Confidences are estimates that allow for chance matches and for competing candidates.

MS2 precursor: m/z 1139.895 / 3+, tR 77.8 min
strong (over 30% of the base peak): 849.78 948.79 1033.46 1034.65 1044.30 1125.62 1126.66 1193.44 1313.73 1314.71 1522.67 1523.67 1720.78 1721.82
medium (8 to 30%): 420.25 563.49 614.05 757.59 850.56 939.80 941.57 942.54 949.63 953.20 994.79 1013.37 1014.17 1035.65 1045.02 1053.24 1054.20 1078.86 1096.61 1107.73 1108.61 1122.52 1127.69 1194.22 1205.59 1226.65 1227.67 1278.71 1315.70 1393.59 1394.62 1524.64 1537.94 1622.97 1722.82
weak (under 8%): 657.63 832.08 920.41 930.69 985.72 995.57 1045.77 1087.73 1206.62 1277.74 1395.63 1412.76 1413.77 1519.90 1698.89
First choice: [TMTpro]-DPSSNDIN[Deamidated]GGMEPTPSTVSTPSPSADLLGLR
Certainty: 0.80
Neutral mass: 3416.663 Da
Peaks accounted for:
948.79,y19²⁺
849.78,y17²⁺
1522.67,b12
1523.67,b12+i
1125.62,y11
1033.46,b7
1313.73,y13
1721.82,b14+i
1034.65,b7+i
1126.66,y11+i
1720.78,b14
1193.44,y24²⁺
1013.37,y20²⁺
941.57,y9
1053.24,b18²⁺
1393.59,b11
1226.65,y12
942.54,y9+i
614.05,y12²⁺
757.59,y15²⁺ or y7
563.49,y11²⁺
1205.59,b9
420.25,b1
1278.71,b23-H2O²⁺
1078.86,y21²⁺
1096.61,b19²⁺
953.20,b16²⁺
920.41,b6
657.63,y13²⁺
1412.76,y14
1206.62,b9+i
1413.77,y14+i
1087.73,b19-H2O²⁺

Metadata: Species sampled: Homo sapiens. Cleaved with trypsin. Precursors were fragmented using CID; instrument: Orbitrap Eclipse. Expect fragment mass errors of up to 0.5 m/z.